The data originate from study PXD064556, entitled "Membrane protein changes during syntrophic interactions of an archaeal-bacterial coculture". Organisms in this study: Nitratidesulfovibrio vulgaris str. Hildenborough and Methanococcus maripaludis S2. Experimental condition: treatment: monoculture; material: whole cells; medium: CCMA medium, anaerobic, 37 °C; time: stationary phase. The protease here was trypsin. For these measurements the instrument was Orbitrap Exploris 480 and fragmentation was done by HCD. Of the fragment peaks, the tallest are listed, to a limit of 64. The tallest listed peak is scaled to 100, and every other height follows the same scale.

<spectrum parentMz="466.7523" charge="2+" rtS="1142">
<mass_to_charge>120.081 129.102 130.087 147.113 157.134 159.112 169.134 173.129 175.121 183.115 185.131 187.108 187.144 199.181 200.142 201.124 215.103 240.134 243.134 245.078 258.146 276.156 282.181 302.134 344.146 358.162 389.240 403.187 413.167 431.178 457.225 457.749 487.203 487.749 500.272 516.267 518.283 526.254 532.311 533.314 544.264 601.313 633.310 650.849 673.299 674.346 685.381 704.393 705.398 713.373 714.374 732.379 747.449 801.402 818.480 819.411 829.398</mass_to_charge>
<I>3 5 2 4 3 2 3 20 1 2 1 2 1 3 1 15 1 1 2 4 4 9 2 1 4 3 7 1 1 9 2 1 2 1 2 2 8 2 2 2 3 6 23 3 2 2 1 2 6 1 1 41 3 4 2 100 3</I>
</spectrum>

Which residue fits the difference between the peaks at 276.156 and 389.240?
Between the peaks lies a gap of 113.084, matching leucine or isoleucine (L/I), for which the residue mass is 113.084.

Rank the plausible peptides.
ISVDEIEK, probability 99%

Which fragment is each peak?
y1-H2O: 129.10
y1-NH3: 130.09
y1: 147.11
int. SV-CO: 159.11
a2: 173.13
b2-H2O: 183.12
int. SV: 187.11
b2: 201.12
int. VD: 215.10
int. EI: 243.13
int. DE: 245.08
y2-H2O: 258.15
y2: 276.16
b3-H2O: 282.18
int. SVD: 302.13
int. VDE: 344.15
int. DEI: 358.16
y3: 389.24
int. SVDE: 431.18
parent-H2O^2: 457.75
int. DEIE: 487.20
y4-H2O: 500.27
a5: 516.27
y4: 518.28
b5-H2O: 526.25
b5: 544.26
y5: 633.31
y6-H2O: 714.37
y6: 732.38
y7-H2O: 801.40
y7: 819.41

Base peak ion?
The peak at m/z 819.411 is y7: the last 7 residues (SVDEIEK), charge 1+.